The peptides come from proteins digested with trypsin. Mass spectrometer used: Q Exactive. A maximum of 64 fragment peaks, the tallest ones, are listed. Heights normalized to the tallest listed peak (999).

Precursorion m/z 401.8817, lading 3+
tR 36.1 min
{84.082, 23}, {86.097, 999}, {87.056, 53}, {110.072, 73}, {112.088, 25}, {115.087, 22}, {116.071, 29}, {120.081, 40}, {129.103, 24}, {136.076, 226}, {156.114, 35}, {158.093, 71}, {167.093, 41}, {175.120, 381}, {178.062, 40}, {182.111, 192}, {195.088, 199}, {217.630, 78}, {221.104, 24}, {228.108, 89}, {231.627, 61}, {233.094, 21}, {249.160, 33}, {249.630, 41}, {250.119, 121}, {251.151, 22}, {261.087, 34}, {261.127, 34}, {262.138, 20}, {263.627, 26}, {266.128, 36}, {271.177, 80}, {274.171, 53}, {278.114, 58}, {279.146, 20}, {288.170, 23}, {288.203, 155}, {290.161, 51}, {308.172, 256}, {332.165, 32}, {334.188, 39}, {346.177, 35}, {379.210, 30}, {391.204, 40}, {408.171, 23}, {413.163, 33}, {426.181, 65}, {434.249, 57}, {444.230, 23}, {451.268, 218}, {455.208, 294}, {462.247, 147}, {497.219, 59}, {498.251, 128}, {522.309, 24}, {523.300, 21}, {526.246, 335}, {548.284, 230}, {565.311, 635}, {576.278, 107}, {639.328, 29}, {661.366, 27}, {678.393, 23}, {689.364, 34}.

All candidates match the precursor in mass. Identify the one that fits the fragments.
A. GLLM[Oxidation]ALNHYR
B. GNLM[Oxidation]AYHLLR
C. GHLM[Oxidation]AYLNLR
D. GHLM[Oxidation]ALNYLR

D

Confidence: 0.99
Marked peaks: 86.097 [Imm-L/I], 87.056 [Imm-N], 110.072 [Imm-H], 112.088 [Imm-R-NH3], 136.076 [Imm-Y], 158.093 [y1-NH3], 167.093 [a2], 175.120 [y1], 195.088 [b2], 228.108 [b4²⁺], 250.119 [int NY-CO], 251.151 [int HL], 261.127 [int LM[Oxidation]], 263.627 [b5²⁺], 271.177 [y2-NH3], 278.114 [int NY], 288.203 [y2], 290.161 [b3-H2O], 308.172 [b3], 332.165 [int LM[Oxidation]A], 451.268 [y3], 455.208 [b4], 462.247 [b5-CH4SO], 498.251 [a5], 526.246 [b5], 548.284 [y4-NH3], 565.311 [y4], 639.328 [b6], 661.366 [y5-NH3], 678.393 [y5]